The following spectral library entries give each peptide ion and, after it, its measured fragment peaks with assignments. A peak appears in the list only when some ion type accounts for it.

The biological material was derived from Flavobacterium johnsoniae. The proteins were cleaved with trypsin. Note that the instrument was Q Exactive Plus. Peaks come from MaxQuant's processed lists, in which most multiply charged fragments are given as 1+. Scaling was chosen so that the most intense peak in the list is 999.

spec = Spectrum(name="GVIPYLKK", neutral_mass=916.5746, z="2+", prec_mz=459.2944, peakList=[(70.066, 47, "Imm-P"), (72.081, 77, "Imm-V"), (84.081, 258, "Imm-K-NH3"), (86.097, 999, "Imm-L/I"), (101.108, 16, "Imm-K"), (129.102, 621, "a2"), (130.086, 194, "y1-NH3"), (136.076, 70, "Imm-Y"), (147.113, 226, "y1"), (157.097, 141, "b2"), (233.128, 21, "internal PY-CO"), (242.186, 55, "a3"), (261.122, 100, "internal PY"), (270.181, 33, "b3"), (275.207, 64, "y2"), (374.208, 91, "internal IPY"), (388.290, 41, "y3"), (551.354, 43, "y4"), (648.407, 741, "y5"), (761.489, 129, "y6")])
Probability: 0.99

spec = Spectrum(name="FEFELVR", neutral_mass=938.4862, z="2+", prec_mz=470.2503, peakList=[(102.055, 52, "Imm-E"), (120.081, 999, "Imm-F"), (175.119, 110, "y1"), (249.123, 526, "a2"), (257.160, 30, "y2-NH3"), (274.187, 43, "y2"), (277.118, 290, "b2"), (370.244, 20, "y3-NH3"), (387.270, 159, "y3"), (390.201, 32, "internal FEL"), (498.303, 14, "y4-H2O"), (516.313, 165, "y4"), (646.352, 17, "y5-NH3"), (663.381, 919, "y5"), (774.412, 67, "y6-H2O"), (792.423, 252, "y6")])
Probability: 0.99

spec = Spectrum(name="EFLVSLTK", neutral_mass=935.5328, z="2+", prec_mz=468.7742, peakList=[(72.081, 293, "Imm-V"), (74.061, 35, "Imm-T"), (84.081, 118, "Imm-K-NH3"), (86.097, 999, "Imm-L/I"), (102.056, 49, "a1"), (120.081, 254, "Imm-F"), (129.102, 126, "y1-H2O"), (147.113, 95, "y1"), (185.165, 79, "internal LV-CO"), (201.123, 26, "internal SL"), (213.160, 64, "internal LV"), (230.151, 57, "y2-H2O"), (248.160, 175, "y2"), (249.124, 170, "a2"), (259.108, 51, "b2-H2O"), (361.245, 45, "y3"), (372.191, 78, "b3-H2O"), (448.276, 495, "y4"), (547.345, 313, "y5"), (660.425, 214, "y6")])
Probability: 0.99

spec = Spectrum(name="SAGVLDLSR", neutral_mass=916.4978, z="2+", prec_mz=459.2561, peakList=[(72.081, 405, "Imm-V"), (86.097, 999, "Imm-L/I"), (112.087, 75, "Imm-R-NH3"), (131.081, 633, "a2"), (159.076, 404, "b2"), (175.119, 201, "y1"), (216.098, 318, "b3"), (228.135, 59, "internal AGV"), (287.172, 191, "a4"), (315.168, 57, "b4"), (375.235, 283, "y3"), (490.265, 238, "y4"), (603.344, 772, "y5"), (702.416, 89, "y6"), (759.437, 631, "y7")])
Probability: 0.99